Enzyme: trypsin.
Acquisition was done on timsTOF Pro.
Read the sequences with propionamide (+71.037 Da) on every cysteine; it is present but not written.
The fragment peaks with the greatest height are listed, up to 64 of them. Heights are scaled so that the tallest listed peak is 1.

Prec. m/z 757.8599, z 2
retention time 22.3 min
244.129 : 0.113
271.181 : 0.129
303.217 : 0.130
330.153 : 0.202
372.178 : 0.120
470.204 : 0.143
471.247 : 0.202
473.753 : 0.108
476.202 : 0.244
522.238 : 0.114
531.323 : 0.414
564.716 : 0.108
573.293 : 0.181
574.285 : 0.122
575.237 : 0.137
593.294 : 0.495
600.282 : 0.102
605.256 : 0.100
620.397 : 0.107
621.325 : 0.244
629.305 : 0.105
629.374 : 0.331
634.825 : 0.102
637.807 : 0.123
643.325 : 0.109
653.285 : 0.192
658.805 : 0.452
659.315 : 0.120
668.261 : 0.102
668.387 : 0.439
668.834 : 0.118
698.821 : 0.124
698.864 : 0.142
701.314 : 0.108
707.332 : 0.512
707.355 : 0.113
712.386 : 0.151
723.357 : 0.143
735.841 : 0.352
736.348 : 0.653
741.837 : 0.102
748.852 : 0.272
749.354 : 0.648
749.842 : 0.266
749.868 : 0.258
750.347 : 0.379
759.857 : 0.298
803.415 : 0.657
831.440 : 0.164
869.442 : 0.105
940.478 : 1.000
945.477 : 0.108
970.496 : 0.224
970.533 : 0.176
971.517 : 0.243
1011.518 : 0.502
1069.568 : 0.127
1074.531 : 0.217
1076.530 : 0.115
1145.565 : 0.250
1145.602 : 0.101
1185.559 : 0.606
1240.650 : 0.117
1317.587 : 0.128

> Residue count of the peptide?
Its length is 12 residues.

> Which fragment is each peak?
940.48 (y7) | 803.42 (y6) | 749.35 (p-17^2+) | 1185.56 (y9) | 707.33 (y11^2+) | 1011.52 (y8) | 593.29 (y9^2+) | 658.81 (y10^2+) | 629.37 (y5) | 748.85 (p-18^2+) | 330.15 (b3) | 575.24 (b5) | 271.18 (y2-17) | 698.82 (y11-17^2+) | 564.72 (b9^2+) | 605.26 (b10-18^2+)

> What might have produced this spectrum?
TPMCAHCNQVIR
P(correct): 99%
Also possible: none close

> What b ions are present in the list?
b3, b5 and b9.

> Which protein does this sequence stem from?
PDZ and LIM domain protein 5 (PDLIM5, Q96HC4), residues 417 to 428.

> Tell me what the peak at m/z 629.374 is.
m/z 629.374 = y5; the last 5 residues (NQVIR), charge 1+.